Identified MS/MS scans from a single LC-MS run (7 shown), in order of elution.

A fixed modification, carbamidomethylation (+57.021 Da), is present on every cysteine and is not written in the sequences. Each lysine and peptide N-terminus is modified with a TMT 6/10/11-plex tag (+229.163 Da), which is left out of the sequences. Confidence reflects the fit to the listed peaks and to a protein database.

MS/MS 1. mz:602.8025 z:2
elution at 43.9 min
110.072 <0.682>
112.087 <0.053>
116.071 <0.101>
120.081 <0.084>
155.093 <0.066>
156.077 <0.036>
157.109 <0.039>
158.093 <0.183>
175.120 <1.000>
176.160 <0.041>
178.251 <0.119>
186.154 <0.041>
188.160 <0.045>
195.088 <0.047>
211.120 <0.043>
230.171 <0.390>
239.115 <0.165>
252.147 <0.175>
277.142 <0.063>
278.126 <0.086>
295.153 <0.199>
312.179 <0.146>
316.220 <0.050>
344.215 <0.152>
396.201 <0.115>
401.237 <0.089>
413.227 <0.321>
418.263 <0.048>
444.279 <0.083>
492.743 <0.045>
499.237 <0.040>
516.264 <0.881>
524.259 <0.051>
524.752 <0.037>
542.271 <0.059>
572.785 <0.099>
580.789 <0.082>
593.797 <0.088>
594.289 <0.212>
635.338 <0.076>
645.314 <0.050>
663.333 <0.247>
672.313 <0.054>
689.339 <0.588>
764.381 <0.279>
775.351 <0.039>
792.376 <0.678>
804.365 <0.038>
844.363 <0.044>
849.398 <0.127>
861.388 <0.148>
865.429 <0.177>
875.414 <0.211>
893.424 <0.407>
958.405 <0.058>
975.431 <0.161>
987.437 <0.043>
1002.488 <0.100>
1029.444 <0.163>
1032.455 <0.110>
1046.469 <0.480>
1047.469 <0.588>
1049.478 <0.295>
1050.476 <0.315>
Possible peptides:
1) NGDFETHR	99%
Fragment assignments: immonium H 110.07, immonium R-17 112.09, immonium F 120.08, y(1)-18 157.11, y(1)-17 158.09, y(1) 175.12, int. TH-28 211.12, whole tag 230.17, int. TH 239.12, y(2)-17 295.15, y(2) 312.18, a(1) 316.22, b(1) 344.22, y(3)-17 396.20, b(2) 401.24, y(3) 413.23, b(3)-17 499.24, b(3) 516.26, y(4)-18 524.26, y(4) 542.27, parent-18^2 593.80, parent-17^2 594.29, a(4) 635.34, b(4) 663.33, y(5)-17 672.31, y(5) 689.34, a(5) 764.38, b(5)-17 775.35, b(5) 792.38, y(6) 804.37, y(7)-17 844.36, y(7) 861.39, a(6) 865.43, b(6)-18 875.41, b(6) 893.42

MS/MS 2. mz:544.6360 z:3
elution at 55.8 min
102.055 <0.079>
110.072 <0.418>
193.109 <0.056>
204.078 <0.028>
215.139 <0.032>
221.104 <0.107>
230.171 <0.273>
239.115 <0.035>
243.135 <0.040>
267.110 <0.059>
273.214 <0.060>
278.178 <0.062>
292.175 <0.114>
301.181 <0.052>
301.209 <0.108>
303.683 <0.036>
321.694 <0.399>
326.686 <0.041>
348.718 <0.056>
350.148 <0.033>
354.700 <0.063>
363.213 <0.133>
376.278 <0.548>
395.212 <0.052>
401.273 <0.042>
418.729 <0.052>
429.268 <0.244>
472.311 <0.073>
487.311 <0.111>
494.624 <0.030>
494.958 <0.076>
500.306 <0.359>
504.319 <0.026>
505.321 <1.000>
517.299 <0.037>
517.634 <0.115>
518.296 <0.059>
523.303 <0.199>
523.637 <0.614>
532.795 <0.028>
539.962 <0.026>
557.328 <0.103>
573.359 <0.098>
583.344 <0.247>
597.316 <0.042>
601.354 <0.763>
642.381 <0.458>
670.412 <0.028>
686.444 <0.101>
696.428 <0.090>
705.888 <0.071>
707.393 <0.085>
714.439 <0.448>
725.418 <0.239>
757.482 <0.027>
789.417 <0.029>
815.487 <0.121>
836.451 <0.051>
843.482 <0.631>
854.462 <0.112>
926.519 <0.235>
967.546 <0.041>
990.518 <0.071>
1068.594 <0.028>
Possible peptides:
1) AQATLEM[Oxidation]HEK	99%
Fragment assignments: immonium E 102.06, immonium H 110.07, int. TL 215.14, whole tag 230.17, int. HE-28 239.12, int. LE 243.14, int. HE 267.11, a(1) 273.21, b(1) 301.21, y(3)^2 321.69, y(4)-64^2 363.21, y(1) 376.28, y(4)^2 395.21, a(2) 401.27, b(2) 429.27, a(3) 472.31, y(2)-18 487.31, b(3) 500.31, y(2) 505.32, parent-64^3 523.30, a(4) 573.36, b(4)-18 583.34, b(4) 601.35, y(3) 642.38, a(5) 686.44, b(5)-18 696.43, b(5) 714.44, y(4)-64 725.42, y(4) 789.42, a(6) 815.49, b(6) 843.48, y(5)-64 854.46, b(7)-64 926.52, y(6)-64 967.55, b(7) 990.52, y(7)-64 1068.59

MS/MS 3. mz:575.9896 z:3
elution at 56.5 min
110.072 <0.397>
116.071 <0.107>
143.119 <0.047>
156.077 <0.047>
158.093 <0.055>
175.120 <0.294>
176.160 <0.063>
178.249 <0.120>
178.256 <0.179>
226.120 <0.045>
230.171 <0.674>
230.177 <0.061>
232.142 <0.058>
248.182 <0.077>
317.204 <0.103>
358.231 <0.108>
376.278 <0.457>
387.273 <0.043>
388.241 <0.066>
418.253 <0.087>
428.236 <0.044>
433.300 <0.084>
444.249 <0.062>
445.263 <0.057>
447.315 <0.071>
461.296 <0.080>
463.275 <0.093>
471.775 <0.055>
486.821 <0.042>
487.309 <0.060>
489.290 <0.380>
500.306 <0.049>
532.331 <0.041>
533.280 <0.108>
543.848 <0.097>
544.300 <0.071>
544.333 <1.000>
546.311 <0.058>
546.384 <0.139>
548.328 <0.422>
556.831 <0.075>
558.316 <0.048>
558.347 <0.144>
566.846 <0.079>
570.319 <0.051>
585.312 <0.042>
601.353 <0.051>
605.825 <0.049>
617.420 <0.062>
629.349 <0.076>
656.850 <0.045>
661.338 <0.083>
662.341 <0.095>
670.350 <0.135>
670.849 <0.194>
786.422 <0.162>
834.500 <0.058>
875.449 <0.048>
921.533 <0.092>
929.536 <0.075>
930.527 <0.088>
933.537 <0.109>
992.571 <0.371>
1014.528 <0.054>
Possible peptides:
1) ASVAHRTEEEVLR	99%
Fragment assignments: immonium H 110.07, y(1)-17 158.09, y(1) 175.12, whole tag 230.17, y(3) 387.27, b(2) 388.24, b(3) 487.31, b(4) 558.35, b(9)^2 605.83, b(10)-18^2 661.34, b(10)^2 670.35, b(10)^2 iso1 670.85, y(7) 875.45, y(8)-17 1014.53

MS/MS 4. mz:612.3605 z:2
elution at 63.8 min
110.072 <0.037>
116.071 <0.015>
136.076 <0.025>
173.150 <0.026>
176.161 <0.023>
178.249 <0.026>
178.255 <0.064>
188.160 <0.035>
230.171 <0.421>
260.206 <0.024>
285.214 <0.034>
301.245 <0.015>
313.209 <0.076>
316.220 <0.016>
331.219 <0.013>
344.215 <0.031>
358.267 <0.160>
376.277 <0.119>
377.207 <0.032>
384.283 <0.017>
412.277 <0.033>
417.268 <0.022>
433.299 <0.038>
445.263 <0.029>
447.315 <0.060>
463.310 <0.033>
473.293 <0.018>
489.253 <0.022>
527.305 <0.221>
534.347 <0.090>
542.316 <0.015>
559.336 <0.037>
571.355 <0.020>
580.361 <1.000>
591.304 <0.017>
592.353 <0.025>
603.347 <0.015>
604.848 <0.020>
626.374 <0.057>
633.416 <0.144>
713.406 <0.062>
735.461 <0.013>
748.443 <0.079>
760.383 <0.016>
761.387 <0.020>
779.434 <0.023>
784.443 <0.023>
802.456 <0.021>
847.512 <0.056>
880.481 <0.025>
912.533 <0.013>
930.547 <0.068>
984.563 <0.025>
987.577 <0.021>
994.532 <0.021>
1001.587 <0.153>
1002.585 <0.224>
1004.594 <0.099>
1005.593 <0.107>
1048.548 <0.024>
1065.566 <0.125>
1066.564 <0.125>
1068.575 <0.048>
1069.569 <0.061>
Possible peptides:
1) M[Oxidation]VDVSAK	90%
Fragment assignments: whole tag 230.17, y(1)-18 358.27, y(1) 376.28, b(1) 377.21, b(2)-64 412.28, y(2) 447.32, b(3)-64 527.31, y(3) 534.35, parent-64^2 580.36, b(3) 591.30, b(4)-64 626.37, y(4) 633.42, b(5)-64 713.41, y(5) 748.44, b(6)-64 784.44, y(6) 847.51

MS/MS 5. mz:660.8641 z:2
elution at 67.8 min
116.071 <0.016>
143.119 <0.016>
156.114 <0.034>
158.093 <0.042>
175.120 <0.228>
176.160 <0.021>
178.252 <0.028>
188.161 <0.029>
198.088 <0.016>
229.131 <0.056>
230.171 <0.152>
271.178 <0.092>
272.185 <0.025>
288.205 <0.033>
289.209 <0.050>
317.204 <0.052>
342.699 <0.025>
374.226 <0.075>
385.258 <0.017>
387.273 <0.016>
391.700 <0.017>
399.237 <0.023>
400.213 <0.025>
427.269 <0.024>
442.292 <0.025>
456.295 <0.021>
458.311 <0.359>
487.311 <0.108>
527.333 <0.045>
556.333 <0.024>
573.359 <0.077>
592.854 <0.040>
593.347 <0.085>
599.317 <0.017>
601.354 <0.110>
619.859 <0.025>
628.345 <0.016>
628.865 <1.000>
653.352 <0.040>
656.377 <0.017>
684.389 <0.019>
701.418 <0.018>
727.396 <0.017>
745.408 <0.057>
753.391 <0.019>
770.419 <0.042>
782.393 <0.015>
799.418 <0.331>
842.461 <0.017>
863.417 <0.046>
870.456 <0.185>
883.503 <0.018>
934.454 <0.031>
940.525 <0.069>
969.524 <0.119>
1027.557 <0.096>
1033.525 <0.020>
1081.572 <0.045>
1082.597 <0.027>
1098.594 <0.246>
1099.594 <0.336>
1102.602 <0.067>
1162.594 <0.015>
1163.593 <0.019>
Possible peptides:
1) SGINM[Oxidation]DAVLR	99%
Fragment assignments: y(1)-17 158.09, y(1) 175.12, whole tag 230.17, y(2)-17 271.18, y(2) 288.21, a(1) 289.21, b(1) 317.20, b(2) 374.23, y(3) 387.27, y(4) 458.31, b(3) 487.31, a(4) 573.36, b(4) 601.35, parent-64^2 628.87, y(6)-64 656.38, b(5)-64 684.39, y(7)-64 770.42, b(6)-64 799.42, b(6) 863.42, b(7)-64 870.46, y(8)-64 883.50, b(7) 934.45, y(9)-64 940.53, b(8)-64 969.52, b(8) 1033.53

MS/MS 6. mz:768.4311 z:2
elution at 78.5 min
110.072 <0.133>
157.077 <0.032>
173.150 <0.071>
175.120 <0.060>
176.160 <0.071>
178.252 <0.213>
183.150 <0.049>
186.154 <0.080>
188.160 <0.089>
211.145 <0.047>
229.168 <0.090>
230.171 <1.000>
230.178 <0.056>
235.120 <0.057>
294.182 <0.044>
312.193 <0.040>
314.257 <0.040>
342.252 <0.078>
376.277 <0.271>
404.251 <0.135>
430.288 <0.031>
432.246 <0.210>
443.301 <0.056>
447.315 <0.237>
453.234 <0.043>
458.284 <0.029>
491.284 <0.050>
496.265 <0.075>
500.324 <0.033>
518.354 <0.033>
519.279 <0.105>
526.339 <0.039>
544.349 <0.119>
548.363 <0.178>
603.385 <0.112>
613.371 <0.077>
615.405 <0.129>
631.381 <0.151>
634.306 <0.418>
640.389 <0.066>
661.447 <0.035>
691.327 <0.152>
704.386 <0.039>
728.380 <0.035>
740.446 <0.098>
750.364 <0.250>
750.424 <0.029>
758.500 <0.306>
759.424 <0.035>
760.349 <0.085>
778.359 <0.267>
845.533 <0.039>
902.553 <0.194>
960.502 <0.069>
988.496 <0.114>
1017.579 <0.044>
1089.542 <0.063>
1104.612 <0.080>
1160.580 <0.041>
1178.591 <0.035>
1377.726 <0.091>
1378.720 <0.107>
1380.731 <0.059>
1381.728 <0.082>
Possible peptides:
1) GWGEESITAK	90%
Fragment assignments: whole tag 230.17, y(1) 376.28, y(2)-17 430.29, y(2) 447.32, y(3) 548.36, y(4) 661.45, parent-18^2 759.42, a(7) 960.50, b(7) 988.50, b(8) 1089.54, b(9) 1160.58

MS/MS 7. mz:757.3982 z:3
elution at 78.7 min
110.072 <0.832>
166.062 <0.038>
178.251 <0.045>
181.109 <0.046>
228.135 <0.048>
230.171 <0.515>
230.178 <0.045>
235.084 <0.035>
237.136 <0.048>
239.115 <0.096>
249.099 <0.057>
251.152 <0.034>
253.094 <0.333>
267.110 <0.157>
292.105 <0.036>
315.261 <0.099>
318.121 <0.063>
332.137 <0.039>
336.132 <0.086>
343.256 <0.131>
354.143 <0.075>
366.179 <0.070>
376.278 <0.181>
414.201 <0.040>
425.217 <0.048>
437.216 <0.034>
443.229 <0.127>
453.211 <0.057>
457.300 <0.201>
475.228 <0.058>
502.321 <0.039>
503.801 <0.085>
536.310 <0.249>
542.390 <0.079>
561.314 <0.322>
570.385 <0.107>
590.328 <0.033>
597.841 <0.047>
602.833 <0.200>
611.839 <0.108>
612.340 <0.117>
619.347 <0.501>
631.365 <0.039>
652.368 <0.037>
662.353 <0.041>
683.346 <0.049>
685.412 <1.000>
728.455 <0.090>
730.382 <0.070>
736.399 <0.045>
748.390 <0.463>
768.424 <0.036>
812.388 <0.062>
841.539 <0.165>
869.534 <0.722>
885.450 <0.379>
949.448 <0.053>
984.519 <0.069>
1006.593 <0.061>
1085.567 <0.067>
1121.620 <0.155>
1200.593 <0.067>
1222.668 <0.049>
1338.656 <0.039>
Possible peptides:
1) LNLDAIHDTVHEM[Oxidation]CK	99%
Fragment assignments: immonium H 110.07, int. NL 228.14, whole tag 230.17, int. VH 237.14, int. HE-28 239.12, int. HE-18 249.10, int. IH 251.15, int. HD 253.09, int. HE 267.11, a(1) 315.26, int. HDT-18 336.13, b(1) 343.26, int. HDT 354.14, int. IHD 366.18, y(1) 376.28, int. NLDA 414.20, int. DAIH 437.22, y(5)-64^2 443.23, int. HDTV 453.21, b(2) 457.30, y(5)^2 475.23, b(7)^2 503.80, y(2) 536.31, a(3) 542.39, b(8)^2 561.31, b(3) 570.39, b(9)-18^2 602.83, b(9)^2 611.84, b(9)^2 iso1 612.34, y(3)-64 619.35, b(10)-18^2 652.37, y(3) 683.35, b(4) 685.41, y(4)-64 748.39, y(4) 812.39, a(6) 841.54, b(6) 869.53, y(5)-64 885.45, y(5) 949.45, y(6)-64 984.52, b(7) 1006.59, y(7)-64 1085.57, b(8) 1121.62, y(8)-64 1200.59, b(9) 1222.67

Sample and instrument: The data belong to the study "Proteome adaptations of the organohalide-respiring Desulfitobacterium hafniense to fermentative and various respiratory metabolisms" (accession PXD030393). The sample was obtained from Desulfitobacterium hafniense DCB-2. Conditions of this sample: strain: DCB-2; material: cells; extract: OFF-Gel peptide fraction; fraction: 05. The sample was digested using trypsin. Mass spectrometer: Orbitrap Fusion Lumos. Fragmentation method: HCD.